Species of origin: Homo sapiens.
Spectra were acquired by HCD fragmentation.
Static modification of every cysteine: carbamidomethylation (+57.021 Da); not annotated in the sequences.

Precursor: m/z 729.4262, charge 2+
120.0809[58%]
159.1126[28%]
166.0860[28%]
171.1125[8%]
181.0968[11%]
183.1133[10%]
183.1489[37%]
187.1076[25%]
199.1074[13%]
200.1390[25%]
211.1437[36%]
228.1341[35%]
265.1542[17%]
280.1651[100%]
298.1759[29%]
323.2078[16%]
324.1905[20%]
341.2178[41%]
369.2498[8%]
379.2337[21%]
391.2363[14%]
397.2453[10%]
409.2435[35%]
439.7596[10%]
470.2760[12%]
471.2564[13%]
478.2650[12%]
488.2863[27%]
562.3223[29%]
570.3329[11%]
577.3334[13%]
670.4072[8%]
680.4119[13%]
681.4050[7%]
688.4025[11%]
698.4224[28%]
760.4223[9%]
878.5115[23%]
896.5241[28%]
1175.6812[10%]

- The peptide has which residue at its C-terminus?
  F, phenylalanine.

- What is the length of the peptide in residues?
  13 residues long.

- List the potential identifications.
  QVLFPLPTPLSVF
Est. probability: 99%

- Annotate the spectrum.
  internal PLS-H2O = 280.1651; immonium F = 120.0809; b3 = 341.2178; internal PL-CO = 183.1489; internal PL = 211.1437; b2 = 228.1341; internal PLPT = 409.2435; internal PLS = 298.1759; y5 = 562.3223; b8 = 896.5241; y1 = 166.0860; internal SV-CO = 159.1126; b6 = 698.4224; b4 = 488.2863; a2 = 200.1390; internal SV = 187.1076; b8-H2O = 878.5115; b3-NH3 = 324.1905; y2 = 265.1542; b3-H2O = 323.2078; b6-H2O = 680.4119; b4-NH3 = 471.2564; internal PT = 199.1074; b4-H2O = 470.2760; internal PT-H2O = 181.0968; b11-H2O = 1175.6812; internal PLSV = 397.2453; y7 = 760.4223; internal PT-CO = 171.1125